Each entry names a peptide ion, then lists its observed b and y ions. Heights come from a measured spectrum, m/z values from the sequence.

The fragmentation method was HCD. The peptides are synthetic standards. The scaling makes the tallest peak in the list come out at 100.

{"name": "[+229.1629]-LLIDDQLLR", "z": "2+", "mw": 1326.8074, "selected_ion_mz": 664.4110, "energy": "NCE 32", "mz_values": [175.119, 288.203, 343.254, 401.287, 456.338, 529.346, 569.422, 644.373, 684.449, 759.400, 799.476, 872.484, 927.535, 985.568, 1040.619, 1153.703], "intensity_values": [43, 4, 44, 3, 31, 100, 19, 71, 66, 13, 93, 22, 35, 46, 34, 21], "annotation": ["y1", "y2", "b1", "y3", "b2", "y4", "b3", "y5", "b4", "y6", "b5", "y7", "b6", "y8", "b7", "b8"]}

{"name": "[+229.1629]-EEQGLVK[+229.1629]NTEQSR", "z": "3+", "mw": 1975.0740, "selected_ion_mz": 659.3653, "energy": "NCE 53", "mz_values": [175.119, 262.151, 359.213, 390.210, 488.255, 519.252, 616.314, 620.300, 673.335, 734.343, 786.419, 885.488], "intensity_values": [100, 26, 97, 39, 68, 11, 36, 9, 77, 6, 25, 10], "annotation": ["y1", "y2", "b1", "y3", "b2", "y4", "b3", "y5", "b4", "y6", "b5", "b6"]}

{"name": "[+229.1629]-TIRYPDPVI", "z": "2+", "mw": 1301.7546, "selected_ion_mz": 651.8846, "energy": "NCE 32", "mz_values": [328.223, 488.277, 536.803, 586.337, 975.546], "intensity_values": [3, 100, 3, 6, 2], "annotation": ["y3", "b6^2", "b7^2", "b8^2", "b6"]}

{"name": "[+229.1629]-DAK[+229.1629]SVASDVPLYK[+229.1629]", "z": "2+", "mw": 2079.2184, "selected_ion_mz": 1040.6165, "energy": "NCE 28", "mz_values": [345.197, 376.276, 416.234, 539.339, 616.848, 652.423, 666.382, 749.476, 771.451, 773.492, 833.003, 848.544, 852.982, 860.524, 868.522, 959.593, 963.571, 1030.630, 1050.603, 1121.640, 1220.709, 1232.689, 1307.741, 1331.757], "intensity_values": [8, 23, 2, 16, 5, 2, 8, 59, 10, 12, 3, 50, 6, 5, 100, 9, 9, 7, 6, 9, 3, 40, 5, 19], "annotation": ["b1", "y1", "b2", "y2", "b8^2", "y3", "b9^2", "y4", "b11^2", "b3", "y11^2", "y5", "b12^2", "b4", "y12^2", "b5", "y6", "b6", "y7", "y8", "y9", "b8", "y10", "b9"]}

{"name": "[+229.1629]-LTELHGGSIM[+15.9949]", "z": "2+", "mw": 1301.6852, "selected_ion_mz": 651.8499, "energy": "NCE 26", "mz_values": [166.053, 279.137, 343.254, 366.169, 412.247, 423.191, 440.758, 444.302, 469.269, 480.212, 512.785, 569.327, 573.345, 617.271, 686.429, 730.355, 823.488, 880.509, 937.530, 960.445, 1024.562, 1137.646], "intensity_values": [17, 14, 5, 3, 15, 3, 15, 1, 32, 16, 100, 60, 24, 12, 37, 9, 53, 14, 11, 3, 15, 5], "annotation": ["y1", "y2", "b1", "y3", "b5^2", "y4", "b6^2", "b2", "b7^2", "y5", "b8^2", "b9^2", "b3", "y6", "b4", "y7", "b5", "b6", "b7", "y9", "b8", "b9"]}

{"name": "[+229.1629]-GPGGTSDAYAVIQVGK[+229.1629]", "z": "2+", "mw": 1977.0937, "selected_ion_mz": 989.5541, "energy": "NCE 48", "mz_values": [287.192, 376.276, 384.244, 433.297, 441.266, 498.287, 532.366, 599.335, 660.424, 686.367, 773.508, 801.394, 872.431, 1035.495, 1106.532, 1205.600], "intensity_values": [46, 22, 6, 46, 14, 17, 23, 11, 11, 7, 6, 100, 53, 35, 28, 7], "annotation": ["b1", "y1", "b2", "y2", "b3", "b4", "y3", "b5", "y4", "b6", "y5", "b7", "b8", "b9", "b10", "b11"]}

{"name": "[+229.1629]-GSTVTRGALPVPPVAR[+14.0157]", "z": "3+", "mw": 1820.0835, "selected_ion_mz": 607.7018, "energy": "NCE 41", "mz_values": [189.135, 228.650, 260.172, 277.176, 287.192, 359.240, 374.224, 416.248, 444.759, 456.293, 475.271, 480.277, 536.819, 553.346, 573.859, 574.340, 585.346, 624.383, 634.880, 652.414, 675.387, 683.406, 724.441, 731.933, 749.467, 767.957, 781.467, 816.985, 862.551, 933.588, 990.609, 1072.631, 1268.752], "intensity_values": [100, 5, 6, 24, 14, 2, 18, 14, 5, 22, 64, 24, 69, 70, 3, 100, 43, 4, 91, 7, 43, 13, 2, 8, 65, 6, 6, 4, 7, 5, 14, 14, 7], "annotation": ["y1", "y4^2", "y2", "y5^2", "b1", "y3", "b2", "b6^2", "b7^2", "y4", "b3", "b8^2", "b9^2", "y5", "y11^2", "b4", "b10^2", "y12^2", "b11^2", "y6", "b5", "b12^2", "y14^2", "b13^2", "y7", "y15^2", "b14^2", "b15^2", "y8", "y9", "y10", "b9", "b11"]}

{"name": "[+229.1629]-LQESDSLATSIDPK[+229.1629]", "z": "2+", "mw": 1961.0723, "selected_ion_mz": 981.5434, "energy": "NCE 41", "mz_values": [343.254, 376.276, 471.313, 473.328, 600.355, 687.387, 802.414, 889.446, 1002.531, 1073.568, 1174.615, 1489.758], "intensity_values": [23, 35, 18, 100, 11, 12, 27, 17, 8, 5, 2, 1], "annotation": ["b1", "y1", "b2", "y2", "b3", "b4", "b5", "b6", "b7", "b8", "b9", "b12"]}

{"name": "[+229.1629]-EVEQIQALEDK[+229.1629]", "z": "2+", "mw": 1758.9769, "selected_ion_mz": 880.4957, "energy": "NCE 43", "mz_values": [359.213, 376.276, 458.281, 491.303, 587.324, 620.345, 715.382, 733.429, 804.466, 828.466, 932.525, 956.525, 1027.562], "intensity_values": [100, 78, 39, 24, 63, 16, 68, 13, 17, 19, 9, 17, 9], "annotation": ["b1", "y1", "b2", "y2", "b3", "y3", "b4", "y4", "y5", "b5", "y6", "b6", "b7"]}

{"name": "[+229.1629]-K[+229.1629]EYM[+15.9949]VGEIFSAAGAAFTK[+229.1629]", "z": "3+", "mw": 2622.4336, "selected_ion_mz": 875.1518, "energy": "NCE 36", "mz_values": [358.739, 376.276, 440.271, 477.323, 513.788, 563.323, 587.428, 591.833, 656.355, 695.429, 712.897, 716.471, 766.466, 786.431, 823.488, 829.947, 865.465, 879.534, 894.525, 900.984, 929.495, 965.013, 965.562, 1000.532, 1026.569, 1052.594, 1125.638, 1182.659, 1199.662, 1311.702, 1312.746, 1424.786, 1441.789, 1498.810, 1571.854], "intensity_values": [7, 30, 7, 39, 13, 9, 4, 13, 100, 45, 57, 5, 22, 25, 67, 23, 10, 5, 44, 9, 12, 4, 25, 2, 4, 35, 3, 3, 24, 9, 8, 4, 1, 3, 2], "annotation": ["b2^2", "y1", "b3^2", "y2", "b4^2", "b5^2", "b1", "b6^2", "b7^2", "y4", "b8^2", "b2", "y5", "b9^2", "y6", "b10^2", "b11^2", "b3", "y7", "b12^2", "b13^2", "b14^2", "y8", "b15^2", "b4", "y9", "b5", "b6", "y10", "b7", "y11", "b8", "y12", "y13", "b9"]}

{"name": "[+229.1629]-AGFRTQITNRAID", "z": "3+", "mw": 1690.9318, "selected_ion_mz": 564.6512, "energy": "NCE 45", "mz_values": [120.081, 134.045, 247.129, 301.207, 331.203, 358.229, 381.727, 445.756, 474.267, 502.298, 505.297, 516.278, 552.822, 588.310, 609.843, 667.862, 687.894, 689.358, 696.373, 762.446, 802.442, 930.500, 1031.548, 1218.679], "intensity_values": [72, 13, 15, 46, 31, 100, 11, 80, 17, 35, 82, 4, 34, 39, 91, 6, 16, 80, 11, 14, 46, 18, 23, 7], "annotation": ["immonium F", "y1", "y2", "b1", "b4^2", "b2", "b5^2", "b6^2", "y4", "b7^2", "b3", "y9^2", "b8^2", "y5", "b9^2", "y11^2", "b10^2", "y6", "y12^2", "b5", "y7", "y8", "y9", "b9"]}

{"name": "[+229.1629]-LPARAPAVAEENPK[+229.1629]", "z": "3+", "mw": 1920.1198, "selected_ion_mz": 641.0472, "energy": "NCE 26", "mz_values": [237.168, 294.189, 334.226, 343.254, 358.711, 369.745, 376.276, 423.232, 453.790, 473.328, 503.324, 538.843, 587.371, 592.330, 603.364, 667.885, 716.414, 724.907, 789.944, 916.494], "intensity_values": [17, 6, 19, 100, 4, 23, 17, 3, 7, 78, 21, 25, 40, 4, 62, 68, 22, 71, 90, 6], "annotation": ["y2^2", "y3^2", "b4^2", "b1", "y4^2", "b5^2", "y1", "y5^2", "b7^2", "y2", "b8^2", "b9^2", "y3", "y9^2", "b10^2", "b11^2", "y4", "b12^2", "y13^2", "y6"]}